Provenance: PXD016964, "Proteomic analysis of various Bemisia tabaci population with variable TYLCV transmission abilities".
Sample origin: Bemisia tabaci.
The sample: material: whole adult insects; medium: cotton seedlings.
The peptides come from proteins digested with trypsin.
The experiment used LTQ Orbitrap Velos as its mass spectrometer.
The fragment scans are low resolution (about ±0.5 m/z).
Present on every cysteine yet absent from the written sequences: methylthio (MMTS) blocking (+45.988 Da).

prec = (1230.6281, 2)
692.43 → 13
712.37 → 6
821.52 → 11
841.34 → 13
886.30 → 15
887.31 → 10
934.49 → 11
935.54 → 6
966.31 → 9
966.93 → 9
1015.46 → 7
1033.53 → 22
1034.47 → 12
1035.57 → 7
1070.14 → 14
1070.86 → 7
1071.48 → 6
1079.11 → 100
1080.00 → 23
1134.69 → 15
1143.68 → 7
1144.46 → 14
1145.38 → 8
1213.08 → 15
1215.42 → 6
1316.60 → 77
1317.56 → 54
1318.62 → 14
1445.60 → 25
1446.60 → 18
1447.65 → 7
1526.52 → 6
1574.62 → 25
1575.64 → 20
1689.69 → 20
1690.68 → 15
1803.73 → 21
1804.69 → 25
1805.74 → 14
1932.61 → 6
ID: SSEPQKNDEEPSVVLEYIGIAR
Confidence: 90%
Alternatives: n/a
PTMs: none
Error: +9.6 ppm
Matched intensity: 79%
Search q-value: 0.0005
Protein: MICOS complex subunit (BEMITA_LOCUS12286, A0A9P0F8M8)
Protein positions: 64-85
Neutral mass: 2459.242 Da
Fragment annotation: y19++ (1079.11), y12 (1316.60), y12 13C (1317.56), y14 (1574.62), y16 13C (1804.69), y13 (1445.60), y9 (1033.53), y16 (1803.73), y15 (1689.69), y14 13C (1575.64), y13 13C (1446.60), y15 13C (1690.68), b8 (886.30), y20-H2O++ or b21-H2O++ (1134.69), b10 (1144.46), y19-H2O++ (1070.14), y6 (692.43), y9 13C (1034.47), y7 (821.52), y8 (934.49), b8 13C (887.31), y17++ or b17++ (966.31), b10 13C (1145.38), b14 (1526.52), y8 13C (935.54)